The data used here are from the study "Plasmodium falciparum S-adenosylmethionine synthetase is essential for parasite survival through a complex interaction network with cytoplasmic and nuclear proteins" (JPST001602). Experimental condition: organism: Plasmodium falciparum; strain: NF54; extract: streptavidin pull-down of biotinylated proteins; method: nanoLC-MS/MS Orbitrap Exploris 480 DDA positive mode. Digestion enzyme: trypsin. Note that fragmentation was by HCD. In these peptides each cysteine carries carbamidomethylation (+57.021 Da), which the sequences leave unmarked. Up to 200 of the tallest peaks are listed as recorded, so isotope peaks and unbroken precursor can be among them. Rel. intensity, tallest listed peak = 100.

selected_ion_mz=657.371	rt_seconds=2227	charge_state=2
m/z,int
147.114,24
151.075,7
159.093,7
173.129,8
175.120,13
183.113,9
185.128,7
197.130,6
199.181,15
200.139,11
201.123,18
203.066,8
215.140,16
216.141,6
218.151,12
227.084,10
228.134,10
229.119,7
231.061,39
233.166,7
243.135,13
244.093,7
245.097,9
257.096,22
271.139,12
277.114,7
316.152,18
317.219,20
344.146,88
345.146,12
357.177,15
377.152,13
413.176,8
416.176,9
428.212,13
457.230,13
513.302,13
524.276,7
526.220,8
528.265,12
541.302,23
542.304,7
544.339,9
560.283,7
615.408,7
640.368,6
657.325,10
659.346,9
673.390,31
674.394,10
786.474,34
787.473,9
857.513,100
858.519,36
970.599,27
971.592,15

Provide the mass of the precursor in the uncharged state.
1312.727 Da, the result of (m/z minus 1.00728) times 2.

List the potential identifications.
DDLIAIENIVAK (very strong)

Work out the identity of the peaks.
147.114 y1 | 185.128 internal IA | 200.139 y2-H2O | 201.123 y2-NH3 | 203.066 a2 | 215.140 internal IE-CO | 216.141 internal IE-CO isotope | 218.151 y2 | 228.134 internal NI | 229.119 internal DL | 231.061 b2 | 243.135 internal IE | 244.093 internal EN | 316.152 a3 | 317.219 y3 | 344.146 b3 | 357.177 internal IEN | 428.212 internal AIEN | 457.230 b4 | 528.265 b5 | 544.339 y5 | 673.390 y6 | 674.394 y6 isotope | 786.474 y7 | 787.473 y7 isotope | 857.513 y8 | 858.519 y8 isotope | 970.599 y9

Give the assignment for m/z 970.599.
The identity of the m/z 970.599 peak is y9: the last 9 residues (IAIENIVAK), charge 1+.

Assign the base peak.
At m/z 857.513 the ion is y8, which denotes the last 8 residues (AIENIVAK), charge 1+.

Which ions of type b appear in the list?
b2, b3, b4 and b5.